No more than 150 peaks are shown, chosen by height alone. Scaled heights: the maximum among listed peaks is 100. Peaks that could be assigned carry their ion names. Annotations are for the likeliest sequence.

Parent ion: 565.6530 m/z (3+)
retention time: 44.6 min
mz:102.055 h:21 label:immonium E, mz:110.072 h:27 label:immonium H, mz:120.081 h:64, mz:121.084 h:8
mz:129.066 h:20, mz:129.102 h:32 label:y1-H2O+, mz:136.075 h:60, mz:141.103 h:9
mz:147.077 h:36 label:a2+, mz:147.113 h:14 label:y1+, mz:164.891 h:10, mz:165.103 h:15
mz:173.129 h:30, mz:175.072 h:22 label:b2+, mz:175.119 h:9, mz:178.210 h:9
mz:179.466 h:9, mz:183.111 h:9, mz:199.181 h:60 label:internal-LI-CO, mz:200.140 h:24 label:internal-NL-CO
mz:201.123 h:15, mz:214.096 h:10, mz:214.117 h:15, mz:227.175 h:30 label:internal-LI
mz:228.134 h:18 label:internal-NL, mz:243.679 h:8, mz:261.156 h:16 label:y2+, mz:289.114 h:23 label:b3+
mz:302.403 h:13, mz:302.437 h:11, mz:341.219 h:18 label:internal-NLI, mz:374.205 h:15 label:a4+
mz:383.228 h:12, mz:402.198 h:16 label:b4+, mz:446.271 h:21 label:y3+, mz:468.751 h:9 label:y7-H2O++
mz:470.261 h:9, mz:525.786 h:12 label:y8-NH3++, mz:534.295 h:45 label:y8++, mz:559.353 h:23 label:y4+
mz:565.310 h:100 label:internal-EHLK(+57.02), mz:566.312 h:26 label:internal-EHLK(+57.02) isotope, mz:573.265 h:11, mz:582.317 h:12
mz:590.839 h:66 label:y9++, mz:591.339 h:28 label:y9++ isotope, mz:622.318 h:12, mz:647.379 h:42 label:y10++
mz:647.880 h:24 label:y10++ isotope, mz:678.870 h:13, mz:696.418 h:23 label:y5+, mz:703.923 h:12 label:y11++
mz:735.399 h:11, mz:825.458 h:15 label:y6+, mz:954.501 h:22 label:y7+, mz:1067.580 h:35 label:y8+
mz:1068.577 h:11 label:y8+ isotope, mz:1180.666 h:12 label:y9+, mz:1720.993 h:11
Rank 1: SSNLIILEEHLK(+57.02)NK
Conf.: 0.90
Modified residues: carbamidomethylation on K12
Calculated mass: 1693.9363 Da
Explained intensity: 68%
Bonds covered: 12 of 13
Order taken from the database: none

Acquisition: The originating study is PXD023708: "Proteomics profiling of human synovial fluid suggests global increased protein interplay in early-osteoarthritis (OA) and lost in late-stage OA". Sample origin: Homo sapiens. Proteins were cut into peptides with trypsin. Spectra from Q Exactive HF-X, fragmentation method HCD.